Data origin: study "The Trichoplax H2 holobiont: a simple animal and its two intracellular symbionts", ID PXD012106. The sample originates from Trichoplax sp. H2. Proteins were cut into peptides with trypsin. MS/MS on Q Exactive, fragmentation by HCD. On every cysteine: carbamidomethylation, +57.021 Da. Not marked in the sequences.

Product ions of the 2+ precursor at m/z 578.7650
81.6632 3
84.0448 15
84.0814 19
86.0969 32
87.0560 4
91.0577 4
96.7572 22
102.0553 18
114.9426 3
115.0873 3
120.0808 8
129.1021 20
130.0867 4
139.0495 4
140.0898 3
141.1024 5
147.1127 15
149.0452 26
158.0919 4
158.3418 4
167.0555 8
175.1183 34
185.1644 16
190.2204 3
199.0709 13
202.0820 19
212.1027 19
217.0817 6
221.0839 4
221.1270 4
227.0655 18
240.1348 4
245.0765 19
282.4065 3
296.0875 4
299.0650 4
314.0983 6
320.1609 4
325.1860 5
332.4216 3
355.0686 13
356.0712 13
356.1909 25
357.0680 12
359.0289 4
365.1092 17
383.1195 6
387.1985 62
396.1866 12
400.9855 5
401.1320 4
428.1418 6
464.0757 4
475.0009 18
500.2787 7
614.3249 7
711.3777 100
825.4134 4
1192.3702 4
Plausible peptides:
1) EDSNPNLPDR (near certain)
Elemental formula: C46H73N15O20 | Calculated mass: 1155.5156 Da | Explained intensity: 56% | Bond coverage: 7 of 9 | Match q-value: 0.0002 | Residues whose order the peaks leave open: E1-D2, P8-D9
Fragment annotation: 711.3777 = y6; 387.1985 = y3; 175.1183 = y1; 86.0969 = imm. L/I; 356.1909 = y6++; 212.1027 = int NP; 202.0820 = int SN; 245.0765 = b2; 102.0553 = a1; 227.0655 = b2-H2O; 84.0448 = imm. E-H2O; 500.2787 = y4; 614.3249 = y5; 428.1418 = b4-H2O; 217.0817 = a2; 314.0983 = b3-H2O; 325.1860 = int PNL; 825.4134 = y7; 87.0560 = imm. N; 158.0919 = y1-NH3